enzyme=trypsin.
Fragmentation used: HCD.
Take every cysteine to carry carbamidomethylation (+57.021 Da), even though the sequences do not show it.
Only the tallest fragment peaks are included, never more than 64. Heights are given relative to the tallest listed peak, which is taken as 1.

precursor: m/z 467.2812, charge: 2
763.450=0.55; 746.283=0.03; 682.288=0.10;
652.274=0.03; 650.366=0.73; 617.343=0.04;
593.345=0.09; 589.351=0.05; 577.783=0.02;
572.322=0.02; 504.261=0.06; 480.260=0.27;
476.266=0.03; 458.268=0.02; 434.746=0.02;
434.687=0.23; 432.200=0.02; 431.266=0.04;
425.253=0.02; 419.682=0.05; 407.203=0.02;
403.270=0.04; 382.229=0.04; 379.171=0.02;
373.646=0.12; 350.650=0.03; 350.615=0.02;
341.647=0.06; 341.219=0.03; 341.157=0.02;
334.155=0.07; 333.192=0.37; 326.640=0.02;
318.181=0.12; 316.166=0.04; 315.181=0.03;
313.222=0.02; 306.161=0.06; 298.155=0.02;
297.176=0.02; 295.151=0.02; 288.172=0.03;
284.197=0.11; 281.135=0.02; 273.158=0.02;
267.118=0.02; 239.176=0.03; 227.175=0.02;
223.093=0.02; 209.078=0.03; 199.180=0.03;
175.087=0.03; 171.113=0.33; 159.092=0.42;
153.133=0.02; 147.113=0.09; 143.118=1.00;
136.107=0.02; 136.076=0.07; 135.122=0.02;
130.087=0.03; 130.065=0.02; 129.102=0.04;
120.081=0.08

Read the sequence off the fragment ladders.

The precursor appears at m/z 467.2812 with charge 2+; its neutral mass is 932.548 Da.

y ions, from the C-terminus, starting at water plus a proton (19.018):
y1 147.113: +128.095 = K
y2 333.192: +186.079 = W
y3 480.260: +147.068 = F
y4 593.345: +113.085 = L/I
y5 650.366: +57.021 = G
y6 763.450: +113.084 = L/I
Gap from the last y ion to MH+: 170.11 = a gap that fits A + V, or G + L/I (order open)

Reading the b ions from the N-terminus, with a proton (1.007) as the start:
b2 171.113: +170.106 = a gap that fits A + V, or G + L/I (order open)
b3 284.197: +113.084 = L/I
b4 341.219: +57.022 = G

Partial sequence: [170.106 Da]LGLFWK. L is written for L/I.

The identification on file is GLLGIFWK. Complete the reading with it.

Gap 170.106 -> GL (170.106)
Total: 932.548 Da calculated, 932.548 Da from the precursor.

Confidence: 0.99
Assigned peaks: y1+ +K (147.11), y2+ +W (333.19), y3+ +F (480.26), y4+ +I (593.35), y4++ (297.18), y5+ +G (650.37), y6+ +L (763.45), y6++ (382.23), b2+ +GL (171.11), b3+ +L (284.20), b4+ +G (341.22), y1-H2O+ (129.10), y1-NH3+ (130.09), y2-H2O+ (315.18), y2-NH3+ (316.17), a2+ (143.12), a4+ (313.22), int. LL-CO (199.18), int. LL (227.18), int. FW-CO (306.16), int. GIF (318.18), int. FW (334.16), int. LGIF (431.27), int. GIFW (504.26), imm F (120.08), imm W (159.09)